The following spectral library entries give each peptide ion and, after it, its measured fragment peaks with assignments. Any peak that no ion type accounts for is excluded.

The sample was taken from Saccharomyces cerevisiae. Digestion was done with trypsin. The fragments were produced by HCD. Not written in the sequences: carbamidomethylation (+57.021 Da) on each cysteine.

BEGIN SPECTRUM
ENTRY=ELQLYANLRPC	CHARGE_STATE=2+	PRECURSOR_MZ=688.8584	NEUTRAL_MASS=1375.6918
101.0715; 287 = imm(Q)
102.0555; 122 = a1
136.0765; 214 = imm(Y)
215.1407; 265 = a2
225.1251; 205 = b2-H2O
243.1360; 96 = b2
276.1036; 335 = y2
299.1739; 91 = int. ANL
353.1852; 612 = b3-H2O
371.1959; 401 = b3
432.2059; 136 = y3
545.2898; 119 = y4
659.3347; 268 = y5
730.3723; 695 = y6
893.4361; 1000 = y7
1006.5219; 508 = y8
1101.6168; 106 = b9
1134.5787; 144 = y9
END SPECTRUM
How sure: 99%

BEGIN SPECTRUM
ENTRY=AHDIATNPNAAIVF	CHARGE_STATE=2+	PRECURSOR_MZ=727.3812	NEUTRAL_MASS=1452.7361
120.0813; 550 = imm(F)
166.0873; 114 = y1
265.1566; 329 = y2
283.1424; 144 = int. PNA
300.1584; 122 = int. DIA
467.7259; 319 = b9 2+
494.2406; 117 = b10-H2O 2+
494.7328; 159 = b10-NH3 2+
503.2451; 1000 = b10 2+
508.2539; 118 = b5
538.7640; 163 = b11 2+
723.3468; 365 = b7
1005.4830; 136 = b10
1076.5205; 624 = b11
1189.5991; 190 = b12
END SPECTRUM
How sure: 99%